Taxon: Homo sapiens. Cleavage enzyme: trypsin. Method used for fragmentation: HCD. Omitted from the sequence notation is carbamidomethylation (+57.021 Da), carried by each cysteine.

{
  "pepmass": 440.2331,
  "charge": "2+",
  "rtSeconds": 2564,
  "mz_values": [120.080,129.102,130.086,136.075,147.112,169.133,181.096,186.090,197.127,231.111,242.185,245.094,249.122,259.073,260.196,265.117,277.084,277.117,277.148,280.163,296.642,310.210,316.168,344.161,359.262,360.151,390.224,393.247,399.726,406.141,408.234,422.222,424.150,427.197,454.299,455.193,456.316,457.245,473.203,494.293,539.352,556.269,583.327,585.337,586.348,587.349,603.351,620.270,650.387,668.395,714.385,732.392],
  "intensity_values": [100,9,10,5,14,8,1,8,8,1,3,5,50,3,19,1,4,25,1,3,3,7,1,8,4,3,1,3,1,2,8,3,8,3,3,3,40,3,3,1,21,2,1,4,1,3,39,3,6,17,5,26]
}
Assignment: FEM[Oxidation]PVLK
Reliability: secure
PTMs: oxidation on M3
Elemental formula: C41H66N8O11S
Mass error: -6.3 ppm
From protein: Ras association domain-containing protein 2 (RASSF2, P50749)
Position in protein: 278-284
Organism: Homo sapiens
Measured neutral mass: 878.452 Da
Order not shown by the fragments: none
Fragment annotation: [(120.080, "imm. F"), (129.102, "y1-18"), (130.086, "y1-17"), (147.112, "y1"), (169.133, "internal PV-28"), (197.127, "internal PV"), (242.185, "y2-18"), (245.094, "internal M[Oxidation]P"), (249.122, "a2"), (259.073, "internal EM[Oxidation]-18"), (260.196, "y2"), (277.084, "internal EM[Oxidation]"), (277.117, "b2"), (310.210, "internal PVL"), (344.161, "internal M[Oxidation]PV"), (359.262, "y3"), (360.151, "b3-64"), (406.141, "b3-18"), (408.234, "precursor-64(2+)"), (424.150, "b3"), (456.316, "y4"), (457.245, "internal M[Oxidation]PVL"), (473.203, "internal EM[Oxidation]PV"), (539.352, "y5-64"), (556.269, "b5-64"), (603.351, "y5"), (620.270, "b5"), (668.395, "y6-64"), (714.385, "y6-18"), (732.392, "y6")]